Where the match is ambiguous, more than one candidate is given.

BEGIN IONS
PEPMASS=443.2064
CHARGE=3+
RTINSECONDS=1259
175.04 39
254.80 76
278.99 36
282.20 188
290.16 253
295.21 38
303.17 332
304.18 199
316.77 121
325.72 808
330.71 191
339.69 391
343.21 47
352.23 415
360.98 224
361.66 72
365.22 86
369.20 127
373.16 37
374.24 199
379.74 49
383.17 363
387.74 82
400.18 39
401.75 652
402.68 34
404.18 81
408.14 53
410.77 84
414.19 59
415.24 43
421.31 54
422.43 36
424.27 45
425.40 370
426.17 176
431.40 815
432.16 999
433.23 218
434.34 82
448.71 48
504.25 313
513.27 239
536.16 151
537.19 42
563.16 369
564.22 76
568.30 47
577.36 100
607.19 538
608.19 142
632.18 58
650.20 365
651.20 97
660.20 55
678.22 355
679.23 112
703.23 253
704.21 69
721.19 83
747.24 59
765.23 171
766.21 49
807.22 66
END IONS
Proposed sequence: TRDYAASMEQR
Conf.: 0.99
Elemental formula: C53H86N18O20S
Calculated mass: 1326.5986 Da
Mass error: -1.0 ppm
Cleavages seen: 8 of 10
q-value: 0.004
Residues the ladder does not order: T1-D3
Fragment ions: y1 = 175.04, y4²⁺ = 282.20, y2 = 303.17, y5²⁺ = 325.72, b6-H2O²⁺ = 330.71, b6²⁺ = 339.69, y6²⁺ = 360.98, b3 = 373.16, b7-H2O²⁺ = 374.24, b7²⁺ = 383.17, y7-H2O²⁺ = 387.74, y3-H2O = 414.19, y3 = 432.16, y3 iso1 = 433.23, b8²⁺ = 448.71, b9-H2O²⁺ = 504.25, b9²⁺ = 513.27, b4 = 536.16, b4 iso1 = 537.19, y4 = 563.16, y4 iso1 = 564.22, b10²⁺ = 577.36, b5 = 607.19, b5 iso1 = 608.19, y5-H2O = 632.18, y5 = 650.20, y5 iso1 = 651.20, b6-H2O = 660.20, b6 = 678.22, b6 iso1 = 679.23, y6-H2O = 703.23, y6 = 721.19, b7-H2O = 747.24, b7 = 765.23, b7 iso1 = 766.21

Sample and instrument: Sample conditions: material: in vitro translated Nanoluc protein. Protease used: trypsin. Precursors were fragmented using CID; instrument: LTQ Orbitrap Velos. Fragments were measured at unit resolution, so match them within 0.5 m/z.